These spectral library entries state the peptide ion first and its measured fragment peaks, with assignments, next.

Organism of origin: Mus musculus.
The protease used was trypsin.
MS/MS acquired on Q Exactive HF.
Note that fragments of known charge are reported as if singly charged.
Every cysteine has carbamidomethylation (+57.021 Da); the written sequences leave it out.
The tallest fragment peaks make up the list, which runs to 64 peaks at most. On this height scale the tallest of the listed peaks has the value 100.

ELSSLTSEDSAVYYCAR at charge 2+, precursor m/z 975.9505
136.075 9 imm Y
139.050 6
141.065 6
157.060 9
160.041 9
169.133 7
173.128 7 internal-LS-CO
175.118 19 y1
176.020 8
178.052 70
179.037 8
196.144 21
197.128 31
201.124 10 internal-LS
210.025 42
211.142 5
214.154 53
215.138 6 a2
216.098 7
224.138 12
225.123 18 b2-H2O
242.149 32
246.156 10 y2
260.040 11
270.145 16
284.159 7
302.169 6 a3
311.170 14
312.157 7 b3-H2O
329.181 11
353.181 9
363.166 25
371.193 14
380.191 13
381.175 28
398.205 15
406.185 26 y3
494.263 14
511.291 6
569.250 35 y4
595.308 6
613.320 9 b6-H2O
620.030 6
682.356 6
719.323 7
732.312 67 y5
789.332 8
806.341 6
831.381 31 y6
902.422 15 y7
944.440 7
967.451 7
989.449 78 y8
1104.475 35 y9
1233.529 16 y10
1234.548 10
1320.538 98 y11
1353.532 6
1421.590 100 y12
1534.672 7 y13
1621.707 11 y14
1708.749 38 y15
1931.865 27
Estimated probability: 90%

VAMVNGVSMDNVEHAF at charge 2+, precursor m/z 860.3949
120.080 20 imm F
125.070 22
129.101 7
130.064 10
136.076 24
143.117 18 a2
156.076 16
159.092 24
169.096 8
171.112 55 b2
172.071 9
175.119 11
176.020 7
178.053 57
197.128 7
203.084 11
203.121 23
209.103 20
210.025 45
214.118 10
216.098 12
217.081 8
223.107 6
227.113 8
231.115 6
249.098 7
256.145 29
257.127 33
267.108 14
271.140 20 internal-VNG
278.114 8
284.138 100
297.155 7
302.152 37 b3
325.151 9
343.052 6
371.238 16
373.228 9
374.182 31 y3
397.224 13
498.237 6 b5-NH3
503.228 6 y4
527.262 6
686.401 6
716.339 9 y6
764.384 10
797.331 6
813.323 8
831.362 8 y7
837.381 6
884.347 11
969.413 7
1000.563 10
1040.456 7
1049.424 31
1157.616 7
1158.626 30
1205.525 8 y11
1319.567 10 y12
1321.683 19
1322.699 35
1434.762 7
1435.781 24
1717.931 6
Estimated probability: 99%